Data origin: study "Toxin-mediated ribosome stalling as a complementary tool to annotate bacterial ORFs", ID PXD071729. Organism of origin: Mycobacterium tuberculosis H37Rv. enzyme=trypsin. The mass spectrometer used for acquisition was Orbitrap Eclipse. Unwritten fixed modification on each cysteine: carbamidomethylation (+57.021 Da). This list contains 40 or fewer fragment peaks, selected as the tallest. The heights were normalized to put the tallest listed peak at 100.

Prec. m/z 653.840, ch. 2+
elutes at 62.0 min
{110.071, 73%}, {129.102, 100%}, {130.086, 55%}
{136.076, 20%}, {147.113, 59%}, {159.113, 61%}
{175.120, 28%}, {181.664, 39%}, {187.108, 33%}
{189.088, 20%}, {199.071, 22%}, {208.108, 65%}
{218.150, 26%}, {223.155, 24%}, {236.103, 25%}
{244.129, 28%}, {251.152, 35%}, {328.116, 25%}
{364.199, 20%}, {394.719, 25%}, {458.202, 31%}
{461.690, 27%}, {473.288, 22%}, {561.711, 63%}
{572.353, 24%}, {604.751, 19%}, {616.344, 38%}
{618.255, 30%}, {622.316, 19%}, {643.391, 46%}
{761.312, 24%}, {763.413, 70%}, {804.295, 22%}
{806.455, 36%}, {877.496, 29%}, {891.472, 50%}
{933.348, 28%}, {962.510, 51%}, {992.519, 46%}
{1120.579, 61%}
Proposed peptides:
1. SVGADAYAVAVQR (prob. 99%)
Modifications: none | Calculated monoisotopic mass: 1305.6677 Da | Backbone bonds with an ion: 9 of 12 | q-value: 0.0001 | Protein: Possible acyltransferase (Rv3814c, O07809) | Protein positions: 93-105 | Taxon: Mycobacterium tuberculosis
Ions assigned: y1 +R = 175.120; y4 +AVQ = 473.288; y5 +V = 572.353; y6 +A = 643.391; y7 +Y = 806.455; y8 +A = 877.496; y9 +D = 992.519; y11 +GA = 1120.579; b2 +SV = 187.108; b3 +G = 244.129; a2 = 159.113; imm(Y) = 136.076
Apparently also in the isolation window: DTEAQFAELQR/2 at m/z 654.32, with y5 = 616.344; y6 = 763.413; y7 = 891.472; y8 = 962.510